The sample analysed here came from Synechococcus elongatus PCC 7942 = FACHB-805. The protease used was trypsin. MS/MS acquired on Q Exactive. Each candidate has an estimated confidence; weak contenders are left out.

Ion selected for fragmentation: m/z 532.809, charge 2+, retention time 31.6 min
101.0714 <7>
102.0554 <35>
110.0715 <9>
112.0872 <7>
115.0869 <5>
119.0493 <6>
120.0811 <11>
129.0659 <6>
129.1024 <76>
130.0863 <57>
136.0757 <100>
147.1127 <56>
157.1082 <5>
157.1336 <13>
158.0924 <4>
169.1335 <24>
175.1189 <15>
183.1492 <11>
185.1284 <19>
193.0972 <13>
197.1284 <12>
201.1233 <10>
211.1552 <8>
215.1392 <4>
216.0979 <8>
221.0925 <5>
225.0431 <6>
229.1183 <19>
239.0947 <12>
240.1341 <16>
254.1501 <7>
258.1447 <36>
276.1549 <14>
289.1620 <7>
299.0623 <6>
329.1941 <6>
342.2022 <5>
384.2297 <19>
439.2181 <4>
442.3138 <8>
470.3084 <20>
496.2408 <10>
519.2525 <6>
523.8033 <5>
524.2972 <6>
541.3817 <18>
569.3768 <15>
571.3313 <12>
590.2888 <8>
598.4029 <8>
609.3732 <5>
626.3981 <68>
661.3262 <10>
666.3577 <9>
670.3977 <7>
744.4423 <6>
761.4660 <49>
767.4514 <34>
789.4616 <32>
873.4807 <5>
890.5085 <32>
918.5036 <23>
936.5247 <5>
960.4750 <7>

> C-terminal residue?
Lysine, written K.

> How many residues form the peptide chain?
Residue count: 9.

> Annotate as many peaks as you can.
y(1) = 147.1127 | y(2) = 276.1549 | y(3) = 439.2181 | y(4) = 496.2408 | b(4) = 470.3084 | b(5) = 569.3768 | b(6) = 626.3981 | b(7) = 789.4616 | b(8) = 918.5036 | y(1)-H2O = 129.1024 | y(1)-NH3 = 130.0863 | y(2)-H2O = 258.1447 | b(6)-NH3 = 609.3732 | a(4) = 442.3138 | a(5) = 541.3817 | a(6) = 598.4029 | a(7) = 761.4660 | a(8) = 890.5085 | p-H2O²⁺ = 523.8033 | p-NH3²⁺ = 524.2972 | internal GY-CO = 193.0972 | internal TL-H2O = 197.1284 | internal VT = 201.1233 | internal TL = 215.1392 | internal GY = 221.0925 | immonium E = 102.0554 | immonium R-NH3 = 112.0872 | immonium Y = 136.0757

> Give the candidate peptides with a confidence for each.
RVTLVGYEK
ID confidence: 99%

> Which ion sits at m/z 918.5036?
m/z 918.5036 is due to b(8), that is, the first 8 residues (RVTLVGYE), charge 1+.

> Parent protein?
Carboxysome shell protein CcmK2 (ccmK2, Q03511), residues 28 to 36.

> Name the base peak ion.
It is immonium Y at m/z 136.0757: the immonium ion of tyrosine.

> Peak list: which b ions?
b4, b5, b6, b7 and b8.